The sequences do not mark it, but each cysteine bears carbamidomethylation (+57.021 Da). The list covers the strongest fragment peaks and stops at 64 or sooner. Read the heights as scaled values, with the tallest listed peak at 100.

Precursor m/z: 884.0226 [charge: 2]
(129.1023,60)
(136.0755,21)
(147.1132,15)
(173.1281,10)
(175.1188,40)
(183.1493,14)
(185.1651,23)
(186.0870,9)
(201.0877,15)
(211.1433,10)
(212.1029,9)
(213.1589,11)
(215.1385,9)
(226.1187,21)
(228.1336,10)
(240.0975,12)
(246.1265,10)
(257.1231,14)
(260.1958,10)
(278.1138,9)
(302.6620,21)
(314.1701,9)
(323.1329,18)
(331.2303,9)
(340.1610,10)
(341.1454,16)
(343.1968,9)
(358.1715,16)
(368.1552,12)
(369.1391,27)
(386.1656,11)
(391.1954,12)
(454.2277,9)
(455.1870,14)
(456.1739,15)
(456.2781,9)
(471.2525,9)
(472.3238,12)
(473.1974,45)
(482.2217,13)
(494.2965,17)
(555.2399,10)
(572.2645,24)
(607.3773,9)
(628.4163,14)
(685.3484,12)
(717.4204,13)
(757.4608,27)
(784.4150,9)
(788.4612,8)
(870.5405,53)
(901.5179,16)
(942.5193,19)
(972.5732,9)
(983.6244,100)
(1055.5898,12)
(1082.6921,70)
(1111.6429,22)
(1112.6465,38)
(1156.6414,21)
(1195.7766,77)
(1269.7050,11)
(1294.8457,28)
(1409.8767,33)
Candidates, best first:
#1 DNKDVLVLIENIIIR	99%
PTMs: none
Calculated mass: 1766.0302 Da
Precursor error: +0.3 ppm
Bonds covered: 9 of 14
From protein: Dolichyl-diphosphooligosaccharide--protein glycosyltransferase 48 kDa subunit (EmuJ_000525600, A0A068Y0H7)
Residues: 20-34
Observed mass: 1766.031 Da
Peak identities: y8 983.62, y10 1195.78, y9 1082.69, y7 870.54, b4 473.20, y1 175.12, y12 1409.88, y11 1294.85, y6 757.46, b5 572.26, internal VL-CO 185.17, b3 358.17, b3-NH3 341.15, b4-NH3 456.17, b4-H2O 455.19, y5 628.42, b6 685.35, internal VL 213.16, internal NI 228.13, b3-H2O 340.16, b5-NH3 555.24, internal KDV 343.20, internal KDVL 456.28, b7 784.42, b14-NH3^2 788.46

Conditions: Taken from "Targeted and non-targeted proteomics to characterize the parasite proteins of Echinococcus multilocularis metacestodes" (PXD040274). The sample was sourced from Echinococcus multilocularis. Sample conditions: material: metacestode vesicle tissue; method: nanoLC C18, Q Exactive, data-dependent label-free. Proteolysis was carried out with trypsin. Note that fragmentation was by HCD.